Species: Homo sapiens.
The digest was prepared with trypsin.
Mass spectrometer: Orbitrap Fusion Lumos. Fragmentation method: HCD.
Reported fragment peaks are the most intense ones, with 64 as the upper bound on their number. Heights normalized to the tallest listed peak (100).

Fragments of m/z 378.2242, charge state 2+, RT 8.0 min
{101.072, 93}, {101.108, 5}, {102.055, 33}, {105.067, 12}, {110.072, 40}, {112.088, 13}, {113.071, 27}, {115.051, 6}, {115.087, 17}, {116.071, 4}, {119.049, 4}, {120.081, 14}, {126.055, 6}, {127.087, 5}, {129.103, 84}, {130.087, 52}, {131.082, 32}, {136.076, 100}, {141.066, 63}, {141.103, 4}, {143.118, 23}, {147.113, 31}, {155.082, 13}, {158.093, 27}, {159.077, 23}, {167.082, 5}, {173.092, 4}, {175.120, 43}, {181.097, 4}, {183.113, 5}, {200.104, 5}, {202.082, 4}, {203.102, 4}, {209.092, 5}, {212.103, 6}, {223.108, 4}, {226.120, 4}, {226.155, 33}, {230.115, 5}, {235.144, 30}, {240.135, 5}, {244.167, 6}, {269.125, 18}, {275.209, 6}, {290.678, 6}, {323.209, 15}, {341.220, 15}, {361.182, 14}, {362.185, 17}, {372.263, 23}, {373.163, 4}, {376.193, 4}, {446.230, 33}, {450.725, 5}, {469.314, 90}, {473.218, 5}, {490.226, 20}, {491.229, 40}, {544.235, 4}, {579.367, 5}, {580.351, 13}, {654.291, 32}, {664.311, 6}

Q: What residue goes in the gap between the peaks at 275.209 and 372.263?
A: Peak-to-peak difference 97.054; matches proline (P), residue mass 97.053.

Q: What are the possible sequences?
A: TANPPKK
Match probability: 95%

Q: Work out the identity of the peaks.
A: y1 +K (147.113) | y2 +K (275.209) | y3 +P (372.263) | y4 +P (469.314) | b2 +TA (173.092) | y1-H2O (129.103) | y1-NH3 (130.087) | b2-H2O (155.082) | b3-H2O (269.125) | imm K (101.108)

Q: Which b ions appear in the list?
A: b2.

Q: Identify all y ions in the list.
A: y1, y2, y3 and y4.

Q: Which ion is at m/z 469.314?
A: m/z 469.314 corresponds to y4, i.e. the last 4 residues (PPKK), charge 1+.

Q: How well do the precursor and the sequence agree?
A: The error is +0.1 ppm, given a calculated m/z of 378.2241.